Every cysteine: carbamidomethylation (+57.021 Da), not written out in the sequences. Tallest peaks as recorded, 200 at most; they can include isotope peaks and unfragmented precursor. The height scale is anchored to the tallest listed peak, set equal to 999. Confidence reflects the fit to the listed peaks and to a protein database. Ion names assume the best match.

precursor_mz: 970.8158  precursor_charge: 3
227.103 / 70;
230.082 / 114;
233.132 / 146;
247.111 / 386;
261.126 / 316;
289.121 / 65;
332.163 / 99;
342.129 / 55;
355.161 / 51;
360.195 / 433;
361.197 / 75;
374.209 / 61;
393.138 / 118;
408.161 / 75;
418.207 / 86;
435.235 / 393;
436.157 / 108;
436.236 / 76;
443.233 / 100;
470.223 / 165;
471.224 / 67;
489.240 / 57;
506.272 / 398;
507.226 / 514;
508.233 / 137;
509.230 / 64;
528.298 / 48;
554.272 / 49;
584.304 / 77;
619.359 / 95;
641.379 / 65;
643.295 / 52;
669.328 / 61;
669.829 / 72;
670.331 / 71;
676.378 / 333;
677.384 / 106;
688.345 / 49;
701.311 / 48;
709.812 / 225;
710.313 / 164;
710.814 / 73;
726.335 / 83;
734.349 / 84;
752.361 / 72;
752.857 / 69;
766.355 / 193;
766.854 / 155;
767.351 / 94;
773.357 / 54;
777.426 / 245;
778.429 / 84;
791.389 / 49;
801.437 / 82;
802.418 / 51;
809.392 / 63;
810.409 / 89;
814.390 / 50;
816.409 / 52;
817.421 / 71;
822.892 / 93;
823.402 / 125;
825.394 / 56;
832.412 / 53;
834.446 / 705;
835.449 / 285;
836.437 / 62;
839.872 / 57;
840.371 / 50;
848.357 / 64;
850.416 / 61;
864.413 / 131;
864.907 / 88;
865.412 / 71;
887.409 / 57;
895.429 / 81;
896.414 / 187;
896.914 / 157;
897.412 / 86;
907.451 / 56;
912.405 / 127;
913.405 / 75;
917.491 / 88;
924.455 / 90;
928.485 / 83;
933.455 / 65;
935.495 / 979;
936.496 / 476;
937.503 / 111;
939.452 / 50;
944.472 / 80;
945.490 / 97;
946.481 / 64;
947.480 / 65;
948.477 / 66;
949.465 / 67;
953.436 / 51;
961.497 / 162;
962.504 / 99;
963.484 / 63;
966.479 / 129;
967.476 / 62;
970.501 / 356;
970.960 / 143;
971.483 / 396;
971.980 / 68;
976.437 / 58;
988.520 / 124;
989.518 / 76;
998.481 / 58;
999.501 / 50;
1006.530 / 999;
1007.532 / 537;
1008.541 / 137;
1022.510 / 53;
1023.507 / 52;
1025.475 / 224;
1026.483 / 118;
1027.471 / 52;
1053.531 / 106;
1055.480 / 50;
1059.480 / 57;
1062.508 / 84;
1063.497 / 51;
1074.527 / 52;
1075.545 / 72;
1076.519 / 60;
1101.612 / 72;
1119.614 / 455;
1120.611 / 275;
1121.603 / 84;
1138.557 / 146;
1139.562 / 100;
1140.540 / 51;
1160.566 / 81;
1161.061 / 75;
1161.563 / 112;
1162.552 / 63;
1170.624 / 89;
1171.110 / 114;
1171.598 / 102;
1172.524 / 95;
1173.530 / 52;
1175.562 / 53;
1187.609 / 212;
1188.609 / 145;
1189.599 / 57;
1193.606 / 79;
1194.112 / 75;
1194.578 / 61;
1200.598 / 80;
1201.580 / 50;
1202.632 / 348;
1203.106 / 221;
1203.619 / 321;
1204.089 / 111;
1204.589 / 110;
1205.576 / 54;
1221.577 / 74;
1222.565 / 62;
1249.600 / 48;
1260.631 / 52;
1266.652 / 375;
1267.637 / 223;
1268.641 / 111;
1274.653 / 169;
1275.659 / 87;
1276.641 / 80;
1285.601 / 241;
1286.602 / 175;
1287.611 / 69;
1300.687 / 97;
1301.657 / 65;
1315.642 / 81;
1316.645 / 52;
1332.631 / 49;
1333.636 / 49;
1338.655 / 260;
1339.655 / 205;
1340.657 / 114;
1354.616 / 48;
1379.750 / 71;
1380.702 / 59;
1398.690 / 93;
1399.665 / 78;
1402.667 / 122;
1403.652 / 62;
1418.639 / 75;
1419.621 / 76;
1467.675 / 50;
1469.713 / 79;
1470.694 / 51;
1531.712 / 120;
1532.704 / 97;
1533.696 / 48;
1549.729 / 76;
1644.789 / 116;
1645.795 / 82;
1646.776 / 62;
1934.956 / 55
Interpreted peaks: 227.10 is int(PE), 233.13 is int(IM(ox)-CO), 261.13 is int(IM(ox)), 332.16 is int(M(ox)IA), 342.13 is int(PED), 374.21 is int(LIM(ox)), 408.16 is int(MLM(diox)), 418.21 is y3-NH3, 435.24 is y3, 436.24 is y3 iso1, 470.22 is int(PEDK), 471.22 is int(PEDK) iso1, 489.24 is y4-NH3, 506.27 is y4, 507.23 is b4, 508.23 is b4 iso1, 619.36 is y5, 643.30 is b11-H2O 2+, 676.38 is y6, 677.38 is y6 iso1, 709.81 is b12 2+, 710.31 is b12 2+ iso1, 710.81 is b12 2+ iso2, 766.36 is b13 2+, 766.85 is b13 2+ iso1, 767.35 is b13 2+ iso2, 777.43 is y7, 778.43 is y7 iso1, 814.39 is b14-NH3 2+, 817.42 is y8-NH3, 822.89 is b14 2+, 834.45 is y8, 835.45 is y8 iso1, 848.36 is b7, 887.41 is b15-H2O 2+, 896.41 is b15 2+, 896.91 is b15 2+ iso1, 897.41 is b15 2+ iso2, 917.49 is y9-H2O, 935.50 is y9, 936.50 is y9 iso1, 937.50 is y9 iso2, 988.52 is y10-H2O, 989.52 is y10-H2O iso1, 1006.53 is y10, 1007.53 is y10 iso1, 1008.54 is y10 iso2, 1055.48 is b9-H2O, 1101.61 is y11-H2O, 1119.61 is y11, 1120.61 is y11 iso1, 1193.61 is y22-H2O 2+, 1194.11 is y22-H2O 2+ iso1, 1194.58 is b22-NH3 2+, 1266.65 is y12, 1531.71 is b13, 1532.70 is b13 iso1, 1533.70 is b13 iso2, 1644.79 is b14, 1645.80 is b14 iso1
Suggested sequence: VMLM(diox)PEDKPETDLIM(ox)IATGTGIAPYR, 75% or VM(diox)LMPEDKPETDLIM(ox)IATGTGIAPYR, 10%
The fragments leave the site open.
Organism: Ectocarpus siliculosus
Neutral mass: 2909.426 Da

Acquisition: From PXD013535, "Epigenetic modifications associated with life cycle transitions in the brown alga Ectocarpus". Taxonomy: Ectocarpus siliculosus. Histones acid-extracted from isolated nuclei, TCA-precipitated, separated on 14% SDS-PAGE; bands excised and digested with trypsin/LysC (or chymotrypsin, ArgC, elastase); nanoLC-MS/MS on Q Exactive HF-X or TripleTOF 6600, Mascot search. Conditions of this sample: strain: Ec32; material: histones from isolated nuclei; extract: acid-extracted histones, SDS-PAGE gel band, protease digest. enzyme=trypsin. Run on Q Exactive HF-X, fragmented with HCD.